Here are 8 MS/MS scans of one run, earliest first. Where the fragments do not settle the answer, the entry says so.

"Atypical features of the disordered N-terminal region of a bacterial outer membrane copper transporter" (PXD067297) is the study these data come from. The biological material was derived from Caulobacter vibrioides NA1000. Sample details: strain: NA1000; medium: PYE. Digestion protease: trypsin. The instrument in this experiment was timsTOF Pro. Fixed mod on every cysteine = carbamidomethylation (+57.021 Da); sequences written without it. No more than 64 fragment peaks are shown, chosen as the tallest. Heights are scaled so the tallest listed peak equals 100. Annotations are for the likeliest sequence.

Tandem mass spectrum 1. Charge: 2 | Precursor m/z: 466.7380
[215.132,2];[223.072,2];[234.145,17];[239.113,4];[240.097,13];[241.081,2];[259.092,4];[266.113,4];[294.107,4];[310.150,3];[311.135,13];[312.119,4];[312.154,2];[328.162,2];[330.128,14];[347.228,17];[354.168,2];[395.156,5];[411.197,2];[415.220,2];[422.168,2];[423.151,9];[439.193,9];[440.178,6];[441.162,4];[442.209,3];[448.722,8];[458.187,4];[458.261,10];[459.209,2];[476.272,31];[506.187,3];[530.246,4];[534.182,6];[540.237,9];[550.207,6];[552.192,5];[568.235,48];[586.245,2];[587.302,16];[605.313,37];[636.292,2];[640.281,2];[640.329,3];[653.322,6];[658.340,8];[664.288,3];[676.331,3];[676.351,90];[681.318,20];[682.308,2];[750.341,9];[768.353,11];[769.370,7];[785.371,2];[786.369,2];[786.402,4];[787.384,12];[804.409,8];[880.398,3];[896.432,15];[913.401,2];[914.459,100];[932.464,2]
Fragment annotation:
234.145 → y2 +SK
347.228 → y3 +I
476.272 → y4 +E
605.313 → y5 +E
676.351 → y6 +A
804.409 → y7 +Q
328.162 → b3 +QQA
586.245 → b5 +EE
786.369 → b7 +IS
458.261 → y4-H2O
587.302 → y5-H2O
658.340 → y6-H2O
786.402 → y7-H2O
787.384 → y7-NH3
239.113 → b2-H2O
240.097 → b2-NH3
310.150 → b3-H2O
311.135 → b3-NH3
439.193 → b4-H2O
440.178 → b4-NH3
568.235 → b5-H2O
681.318 → b6-H2O
682.308 → b6-NH3
768.353 → b7-H2O
932.464 → prec
241.081 → internal-EE-H2O
259.092 → internal-EE
312.119 → internal-AEE-H2O
330.128 → internal-AEE
458.187 → internal-QAEE
459.209 → internal-EEIS
Peptide call: QQAEEISK, 99%

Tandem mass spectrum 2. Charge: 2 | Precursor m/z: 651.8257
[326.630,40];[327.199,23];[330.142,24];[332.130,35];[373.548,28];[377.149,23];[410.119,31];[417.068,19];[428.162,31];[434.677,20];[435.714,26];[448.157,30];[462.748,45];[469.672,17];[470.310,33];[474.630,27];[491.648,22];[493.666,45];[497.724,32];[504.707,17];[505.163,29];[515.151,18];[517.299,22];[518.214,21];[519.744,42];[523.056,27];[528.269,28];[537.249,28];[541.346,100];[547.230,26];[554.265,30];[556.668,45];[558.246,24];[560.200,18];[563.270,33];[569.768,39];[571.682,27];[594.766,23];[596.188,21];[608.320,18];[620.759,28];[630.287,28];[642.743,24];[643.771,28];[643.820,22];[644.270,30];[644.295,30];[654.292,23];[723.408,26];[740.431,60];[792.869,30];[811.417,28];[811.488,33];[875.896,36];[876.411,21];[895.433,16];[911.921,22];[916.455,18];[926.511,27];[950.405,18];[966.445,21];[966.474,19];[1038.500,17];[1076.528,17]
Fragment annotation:
470.310 → y4
541.346 → y5 +A
740.431 → y7 +AQ
811.488 → y8 +A
926.511 → y9 +D
377.149 → b4
723.408 → y7-NH3
Peptide call: M(+15.99)GTADAAQAPVVR, 90%

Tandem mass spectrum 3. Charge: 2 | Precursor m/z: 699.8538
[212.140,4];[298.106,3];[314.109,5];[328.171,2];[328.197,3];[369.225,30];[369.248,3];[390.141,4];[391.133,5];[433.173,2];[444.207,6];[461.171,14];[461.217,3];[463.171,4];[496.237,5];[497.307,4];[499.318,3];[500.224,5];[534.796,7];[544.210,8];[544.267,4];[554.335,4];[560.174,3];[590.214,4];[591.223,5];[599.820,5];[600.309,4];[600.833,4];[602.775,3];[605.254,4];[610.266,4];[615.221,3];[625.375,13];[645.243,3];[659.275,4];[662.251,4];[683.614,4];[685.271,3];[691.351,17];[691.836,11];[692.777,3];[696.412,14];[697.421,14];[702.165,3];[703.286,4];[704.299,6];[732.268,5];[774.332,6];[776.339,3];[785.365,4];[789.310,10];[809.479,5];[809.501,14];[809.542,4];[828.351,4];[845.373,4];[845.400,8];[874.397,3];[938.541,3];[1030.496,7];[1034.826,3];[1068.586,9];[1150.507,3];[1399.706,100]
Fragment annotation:
369.225 → y3 +PPR
554.335 → y5 +GK
625.375 → y6 +A
696.412 → y7 +A
809.501 → y8 +I
938.541 → y9 +E
599.820 → y11++ +ME
461.171 → b4
590.214 → b5 +E
703.286 → b6 +I
774.332 → b7 +A
845.373 → b8 +A
1030.496 → b10 +GK
433.173 → a4
691.351 → prec-NH3++
328.197 → internal-AAGK
Peptide call: EAMEEIAAGKPPR, 98%

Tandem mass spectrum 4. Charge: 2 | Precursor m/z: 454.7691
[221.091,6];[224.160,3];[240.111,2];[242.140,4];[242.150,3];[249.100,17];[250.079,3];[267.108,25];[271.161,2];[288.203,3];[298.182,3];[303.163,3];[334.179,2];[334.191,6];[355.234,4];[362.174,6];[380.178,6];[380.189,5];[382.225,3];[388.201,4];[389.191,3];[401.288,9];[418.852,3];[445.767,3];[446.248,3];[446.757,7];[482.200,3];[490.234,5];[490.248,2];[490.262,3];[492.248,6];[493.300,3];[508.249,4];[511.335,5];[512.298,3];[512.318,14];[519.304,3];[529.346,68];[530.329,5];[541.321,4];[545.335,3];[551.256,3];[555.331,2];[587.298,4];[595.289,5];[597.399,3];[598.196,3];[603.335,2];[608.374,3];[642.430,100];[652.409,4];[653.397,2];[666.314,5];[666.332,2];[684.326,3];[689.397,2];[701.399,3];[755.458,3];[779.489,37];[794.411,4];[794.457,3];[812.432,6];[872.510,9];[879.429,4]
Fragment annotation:
288.203 → y2 +LR
401.288 → y3 +L
529.346 → y4 +Q
642.430 → y5 +I
779.489 → y6 +H
267.108 → b2 +EH
380.189 → b3 +I
508.249 → b4 +Q
511.335 → y4-H2O
512.318 → y4-NH3
249.100 → b2-H2O
490.234 → b4-H2O
445.767 → prec-H2O++
242.150 → internal-IQ
355.234 → internal-IQL
Peptide call: EHIQLLR, 99%

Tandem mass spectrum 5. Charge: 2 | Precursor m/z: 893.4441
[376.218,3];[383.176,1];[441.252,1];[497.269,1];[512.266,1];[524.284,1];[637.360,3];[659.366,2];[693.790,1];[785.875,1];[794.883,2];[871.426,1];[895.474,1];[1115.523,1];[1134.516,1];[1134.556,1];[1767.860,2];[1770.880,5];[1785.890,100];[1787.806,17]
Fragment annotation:
895.474 → b9
512.266 → b11++ +GA
524.284 → b5-NH3
1785.890 → prec
Peptide call: RPSVTPADAGAMDTLQR, 60%; or anything else, 40%

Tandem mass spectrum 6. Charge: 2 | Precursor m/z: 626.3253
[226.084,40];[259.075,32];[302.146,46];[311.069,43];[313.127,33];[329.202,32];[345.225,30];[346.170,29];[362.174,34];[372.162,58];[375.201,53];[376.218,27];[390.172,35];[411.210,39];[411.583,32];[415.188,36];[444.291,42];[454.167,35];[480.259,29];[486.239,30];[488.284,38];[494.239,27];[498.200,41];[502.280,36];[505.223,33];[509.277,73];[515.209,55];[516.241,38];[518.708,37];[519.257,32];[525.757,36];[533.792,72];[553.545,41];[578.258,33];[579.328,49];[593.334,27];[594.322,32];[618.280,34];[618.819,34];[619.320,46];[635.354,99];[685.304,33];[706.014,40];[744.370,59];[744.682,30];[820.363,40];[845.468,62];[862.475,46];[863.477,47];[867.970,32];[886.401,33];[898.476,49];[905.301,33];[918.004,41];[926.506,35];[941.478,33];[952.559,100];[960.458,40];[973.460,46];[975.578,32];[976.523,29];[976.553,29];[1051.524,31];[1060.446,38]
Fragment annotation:
375.201 → y3 +AER
488.284 → y4 +I
635.354 → y5 +F
862.475 → y7 +LN
975.578 → y8 +I
390.172 → b3 +EM(+15.99)I
845.468 → y7-NH3
259.075 → b2-H2O
372.162 → b3-H2O
362.174 → a3
863.477 → y7 isotope
Peptide call: EM(+15.99)ILNFIAER, 99%

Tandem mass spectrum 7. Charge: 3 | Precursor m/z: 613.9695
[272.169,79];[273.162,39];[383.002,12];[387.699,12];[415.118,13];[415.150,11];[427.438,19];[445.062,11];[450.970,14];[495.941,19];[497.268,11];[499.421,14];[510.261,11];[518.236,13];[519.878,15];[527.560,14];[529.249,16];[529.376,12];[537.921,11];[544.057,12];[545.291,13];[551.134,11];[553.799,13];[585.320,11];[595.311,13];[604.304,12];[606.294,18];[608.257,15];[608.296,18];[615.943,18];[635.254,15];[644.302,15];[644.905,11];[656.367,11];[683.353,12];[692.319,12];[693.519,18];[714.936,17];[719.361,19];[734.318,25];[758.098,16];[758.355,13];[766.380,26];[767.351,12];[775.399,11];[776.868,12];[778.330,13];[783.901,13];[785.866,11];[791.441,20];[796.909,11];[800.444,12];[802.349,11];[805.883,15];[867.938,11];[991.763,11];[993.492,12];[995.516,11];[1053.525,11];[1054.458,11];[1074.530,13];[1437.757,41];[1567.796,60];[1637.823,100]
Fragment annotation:
272.169 → y2 +PR
518.236 → y4 +MD
734.318 → y6 +TD
1074.530 → y9 +LNL
606.294 → y10++ +H
1437.757 → y12 +LL
783.901 → y13++ +E
1637.823 → y14 +A
766.380 → b7
993.492 → b9 +LN
553.799 → b10++ +L
529.249 → y9-NH3++
775.399 → y13-NH3++
867.938 → y15-H2O++
545.291 → b10-NH3++
595.311 → b11-H2O++
608.296 → prec-NH3+++
Peptide call: SDAELLHLNLTDMDPR, 99%

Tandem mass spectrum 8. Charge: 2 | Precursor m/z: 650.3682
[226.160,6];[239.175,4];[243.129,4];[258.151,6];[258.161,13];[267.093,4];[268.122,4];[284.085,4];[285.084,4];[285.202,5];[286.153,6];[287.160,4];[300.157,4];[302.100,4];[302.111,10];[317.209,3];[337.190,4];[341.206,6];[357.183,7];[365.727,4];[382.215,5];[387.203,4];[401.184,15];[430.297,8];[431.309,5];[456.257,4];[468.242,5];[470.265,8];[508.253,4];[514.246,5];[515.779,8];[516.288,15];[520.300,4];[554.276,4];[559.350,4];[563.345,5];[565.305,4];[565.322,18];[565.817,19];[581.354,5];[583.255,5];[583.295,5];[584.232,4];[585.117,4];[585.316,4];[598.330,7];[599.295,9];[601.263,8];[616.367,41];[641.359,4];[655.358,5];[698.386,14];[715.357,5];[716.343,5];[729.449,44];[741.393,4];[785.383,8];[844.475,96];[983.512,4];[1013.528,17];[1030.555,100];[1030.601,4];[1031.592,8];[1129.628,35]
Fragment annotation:
430.297 → y4
559.350 → y5 +E
616.367 → y6 +G
729.449 → y7 +L
844.475 → y8 +D
1030.555 → y9 +W
515.779 → y9++
1129.628 → y10 +V
565.322 → y10++
456.257 → b4
741.393 → b7 +DLG
983.512 → b9 +EI
1013.528 → y9-NH3
641.359 → prec-H2O++
258.161 → internal-VW-CO
286.153 → internal-VW
300.157 → internal-LGE
302.111 → internal-WD
401.184 → internal-VWD
Peptide call: AVVWDLGEIAVK, 99%